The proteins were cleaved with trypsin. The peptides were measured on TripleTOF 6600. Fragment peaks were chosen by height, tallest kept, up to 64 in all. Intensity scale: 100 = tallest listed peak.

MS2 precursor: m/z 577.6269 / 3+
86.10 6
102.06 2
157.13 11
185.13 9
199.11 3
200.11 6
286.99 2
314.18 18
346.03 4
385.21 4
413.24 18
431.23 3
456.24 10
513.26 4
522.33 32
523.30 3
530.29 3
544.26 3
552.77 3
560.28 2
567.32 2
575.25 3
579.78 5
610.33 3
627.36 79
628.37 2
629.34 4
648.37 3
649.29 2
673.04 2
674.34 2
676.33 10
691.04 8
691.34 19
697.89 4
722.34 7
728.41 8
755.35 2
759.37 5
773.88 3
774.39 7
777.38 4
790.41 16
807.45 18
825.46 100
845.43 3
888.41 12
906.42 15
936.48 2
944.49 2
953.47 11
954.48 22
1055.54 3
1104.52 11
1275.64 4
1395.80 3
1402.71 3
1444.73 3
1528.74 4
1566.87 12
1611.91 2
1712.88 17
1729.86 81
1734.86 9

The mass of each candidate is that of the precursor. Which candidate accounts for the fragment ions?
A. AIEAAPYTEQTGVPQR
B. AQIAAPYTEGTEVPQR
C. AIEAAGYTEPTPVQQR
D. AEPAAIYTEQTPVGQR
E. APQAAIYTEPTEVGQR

Answer: C
Compare the matched b and y ions: 5 for A, 2 for B, 18 for C, 0 for D and 0 for E.

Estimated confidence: very strong
Fragment ions: 825.46 y7, 627.36 y5, 807.45 y7-H2O, 314.18 y5++, 413.24 y7++, 906.42 b9, 888.41 b9-H2O, 157.13 a2, 1104.52 b11, 676.33 b7, 456.24 b5, 185.13 b2, 728.41 y6, 86.10 immonium L/I, 759.37 b8-H2O, 385.21 b4, 777.38 b8, 513.26 b6, 1275.64 y11, 1528.74 y14-H2O, 610.33 y5-NH3, 431.23 y3, 1055.54 y9, 773.88 y14++, 530.29 y4, 102.06 immonium E, 936.48 y8-H2O